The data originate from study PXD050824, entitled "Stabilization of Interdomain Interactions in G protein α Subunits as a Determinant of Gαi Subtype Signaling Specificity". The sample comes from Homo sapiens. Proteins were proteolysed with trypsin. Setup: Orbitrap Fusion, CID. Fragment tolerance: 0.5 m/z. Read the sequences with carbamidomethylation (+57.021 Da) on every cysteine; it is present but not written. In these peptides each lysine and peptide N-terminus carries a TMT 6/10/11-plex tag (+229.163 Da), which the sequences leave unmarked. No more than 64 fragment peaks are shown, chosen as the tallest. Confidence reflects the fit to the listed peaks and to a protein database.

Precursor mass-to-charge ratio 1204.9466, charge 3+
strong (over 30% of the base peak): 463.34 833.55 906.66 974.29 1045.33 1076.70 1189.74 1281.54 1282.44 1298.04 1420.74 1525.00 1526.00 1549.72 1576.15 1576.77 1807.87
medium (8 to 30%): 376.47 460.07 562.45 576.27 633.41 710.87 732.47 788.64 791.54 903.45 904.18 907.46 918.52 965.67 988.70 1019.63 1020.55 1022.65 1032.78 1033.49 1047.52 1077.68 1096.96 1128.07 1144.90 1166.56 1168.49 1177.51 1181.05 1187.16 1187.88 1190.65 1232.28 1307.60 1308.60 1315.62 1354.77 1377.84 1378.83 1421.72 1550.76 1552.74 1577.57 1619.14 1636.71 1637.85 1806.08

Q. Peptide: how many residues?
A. 29 residues in total.

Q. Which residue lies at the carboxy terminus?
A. That is lysine (K).

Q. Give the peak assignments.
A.
* 376.47 = y1
* 463.34 = y2
* 710.87 = b10²⁺
* 791.54 = y5
* 903.45 = y15²⁺
* 906.66 = y6
* 907.46 = y6 iso1
* 918.52 = b6
* 988.70 = b16²⁺
* 1019.63 = y7
* 1020.55 = y7 iso1
* 1032.78 = y18²⁺
* 1045.33 = b17²⁺
* 1047.52 = b7
* 1096.96 = y19²⁺
* 1144.90 = y20-H2O²⁺
* 1189.74 = y9
* 1190.65 = y9 iso1
* 1232.28 = b21-H2O²⁺
* 1298.04 = b22²⁺
* 1307.60 = b9
* 1377.84 = y11
* 1420.74 = b10
* 1421.72 = b10 iso1
* 1525.00 = y12
* 1526.00 = y12 iso1
* 1549.72 = b11
* 1550.76 = b11 iso1
* 1576.15 = b27²⁺
* 1636.71 = b12
* 1637.85 = b12 iso1
* 1806.08 = y15
* 1807.87 = b14

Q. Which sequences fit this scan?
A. TTDEELEEMLESGNPAIFTSGIIDSQISK - 99%

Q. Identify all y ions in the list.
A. y1, y2, y5, y6, y7, y9, y11, y12, y15, y18 and y19.

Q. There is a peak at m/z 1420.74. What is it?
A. m/z 1420.74 is b10: the first 10 residues (TTDEELEEML), charge 1+.

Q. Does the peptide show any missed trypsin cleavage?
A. Missed cleavages: none.